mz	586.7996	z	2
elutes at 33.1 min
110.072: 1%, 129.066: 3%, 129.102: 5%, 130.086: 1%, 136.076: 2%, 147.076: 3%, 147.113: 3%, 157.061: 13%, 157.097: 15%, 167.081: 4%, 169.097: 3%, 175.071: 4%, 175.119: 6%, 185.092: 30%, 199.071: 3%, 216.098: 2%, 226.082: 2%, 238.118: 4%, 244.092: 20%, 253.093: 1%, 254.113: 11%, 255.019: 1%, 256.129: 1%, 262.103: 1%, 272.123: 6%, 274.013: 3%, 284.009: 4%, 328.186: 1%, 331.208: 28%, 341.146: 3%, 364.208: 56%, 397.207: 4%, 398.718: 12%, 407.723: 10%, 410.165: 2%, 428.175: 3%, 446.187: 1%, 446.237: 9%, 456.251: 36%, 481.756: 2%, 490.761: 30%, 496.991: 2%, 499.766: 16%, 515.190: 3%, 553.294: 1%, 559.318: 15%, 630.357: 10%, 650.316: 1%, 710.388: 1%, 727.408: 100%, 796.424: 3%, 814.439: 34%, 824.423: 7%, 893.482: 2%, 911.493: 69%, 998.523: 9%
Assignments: 175.119 y1+, 331.208 y3+, 446.237 y4+, 559.318 y5+, 630.357 y6+, 727.408 y7+, 364.208 y7++, 814.439 y8+, 407.723 y8++, 911.493 y9+, 456.251 y9++, 998.523 y10+, 499.766 y10++, 175.071 b2+, 262.103 b3+, 446.187 b5+, 710.388 y7-NH3+, 796.424 y8-H2O+, 398.718 y8-H2O++, 893.482 y9-H2O+, 490.761 y10-H2O++, 157.061 b2-H2O+, 244.092 b3-H2O+, 341.146 b4-H2O+, 428.175 b5-H2O+, 147.076 a2+, 129.102 int GV-CO, 157.097 int GV, 167.081 int SP-H2O, 169.097 int PA, 185.092 int SP, 238.118 int SPA-H2O, 254.113 int SSP-H2O, 256.129 int SPA, 272.123 int SSP, 397.207 int PALN[Deamidated], 553.294 int PALN[Deamidated]GV
Best candidate: SSSPSPALN[Deamidated]GVR
Confidence: 99%
Molecular formula: C48H81N15O19; Matched intensity: 93%; Backbone bonds with an ion: 9 of 11; Protein: Suppressor of cytokine signaling 6 (SOCS6, O14544); Location: 161-172; Taxon: Homo sapiens; Observed mass: 1171.585 Da; Order not fixed by the main ion series: G10-V11

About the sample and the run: Organism: Homo sapiens. Fragmentation method: HCD.